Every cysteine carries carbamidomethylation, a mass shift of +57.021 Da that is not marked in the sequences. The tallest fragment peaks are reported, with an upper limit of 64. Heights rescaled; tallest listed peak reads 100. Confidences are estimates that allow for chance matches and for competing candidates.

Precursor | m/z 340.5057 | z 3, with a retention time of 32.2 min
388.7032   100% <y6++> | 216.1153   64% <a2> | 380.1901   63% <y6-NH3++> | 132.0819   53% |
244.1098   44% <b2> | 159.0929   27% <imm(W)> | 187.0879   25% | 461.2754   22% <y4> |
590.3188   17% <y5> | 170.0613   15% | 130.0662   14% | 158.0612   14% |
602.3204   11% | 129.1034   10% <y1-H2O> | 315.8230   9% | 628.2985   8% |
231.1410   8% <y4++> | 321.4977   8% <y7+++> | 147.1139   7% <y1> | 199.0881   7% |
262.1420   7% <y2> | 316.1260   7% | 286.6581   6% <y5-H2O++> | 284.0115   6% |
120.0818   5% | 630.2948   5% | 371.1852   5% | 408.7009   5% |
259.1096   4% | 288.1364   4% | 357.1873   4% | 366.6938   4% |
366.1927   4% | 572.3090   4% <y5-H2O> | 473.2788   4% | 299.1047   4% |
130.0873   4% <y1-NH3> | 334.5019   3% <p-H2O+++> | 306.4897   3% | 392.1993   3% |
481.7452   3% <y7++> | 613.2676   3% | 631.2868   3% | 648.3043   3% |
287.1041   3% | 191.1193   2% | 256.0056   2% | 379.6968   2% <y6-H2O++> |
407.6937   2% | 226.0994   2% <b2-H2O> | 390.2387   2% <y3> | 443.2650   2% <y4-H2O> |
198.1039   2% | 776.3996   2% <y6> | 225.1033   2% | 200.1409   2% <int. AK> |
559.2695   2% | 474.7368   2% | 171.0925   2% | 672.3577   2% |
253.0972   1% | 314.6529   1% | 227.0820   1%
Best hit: GWWEAKDK (prob. 0.99)
Modifications: none
Formula: C48H66N12O13
Monoisotopic mass: 1018.4872 Da
Explained intensity: 62%
Species: Homo sapiens
Stretches of unproven order: none

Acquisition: The sample was obtained from Homo sapiens. Protease: trypsin. Fragmentation = HCD.